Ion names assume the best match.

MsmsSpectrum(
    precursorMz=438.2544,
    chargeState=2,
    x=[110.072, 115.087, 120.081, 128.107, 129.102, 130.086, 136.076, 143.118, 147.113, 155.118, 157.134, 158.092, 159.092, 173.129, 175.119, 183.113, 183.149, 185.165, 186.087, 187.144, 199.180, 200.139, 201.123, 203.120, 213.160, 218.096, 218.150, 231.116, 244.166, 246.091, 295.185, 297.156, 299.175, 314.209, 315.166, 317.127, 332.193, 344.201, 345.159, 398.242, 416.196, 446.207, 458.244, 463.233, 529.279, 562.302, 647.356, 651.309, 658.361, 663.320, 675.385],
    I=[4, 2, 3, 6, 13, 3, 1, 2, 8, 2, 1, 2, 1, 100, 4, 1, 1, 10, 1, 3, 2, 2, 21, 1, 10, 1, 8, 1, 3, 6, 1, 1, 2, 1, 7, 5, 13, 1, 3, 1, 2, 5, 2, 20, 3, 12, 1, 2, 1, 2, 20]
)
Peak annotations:
| m/z | ion |
|---|---|
| 147.11 | y1 +K |
| 218.15 | y2 +A |
| 332.19 | y3 +N |
| 463.23 | y4 +M |
| 562.30 | y5 +V |
| 675.39 | y6 +L |
| 201.12 | b2 +TV |
| 314.21 | b3 +L |
| 658.36 | b6 +VMN |
| 129.10 | y1-H2O |
| 130.09 | y1-NH3 |
| 200.14 | y2-H2O |
| 315.17 | y3-NH3 |
| 446.21 | y4-NH3 |
| 183.11 | b2-H2O |
| 173.13 | a2 |
| 158.09 | internal NA-CO |
| 185.17 | internal VL-CO |
| 186.09 | internal NA |
| 203.12 | internal VM-CO |
| 213.16 | internal VL |
| 218.10 | internal MN-CO |
| 231.12 | internal VM |
| 246.09 | internal MN |
| 317.13 | internal MNA |
| 344.20 | internal LVM |
| 345.16 | internal VMN |
| 416.20 | internal VMNA |
| 458.24 | internal LVMN |
Possible identities:
- TVLVMNAK | 0.99
Modified residues: none
Calculated mass: 874.4946 Da
Precursor mass error: -0.4 ppm
Share of listed intensity explained: 85%
Cleavages seen: 6 of 7
Protein's organism: Spodoptera frugiperda
Observed mass: 874.494 Da
Residues whose order the peaks leave open: T1-V2

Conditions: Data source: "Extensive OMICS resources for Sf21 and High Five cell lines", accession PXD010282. Species in the dataset: Spodoptera frugiperda and Trichoplusia ni. Recorded for this sample: strain: Sf21; material: cells; extract: tryptic peptides, high pH reversed-phase prefractionated; method: MaxQuant Andromeda peak list, HCD FTMS. Proteins were subjected to digestion with trypsin. Multiply charged fragments may be listed at their singly charged m/z, since the data were charge-deconvoluted.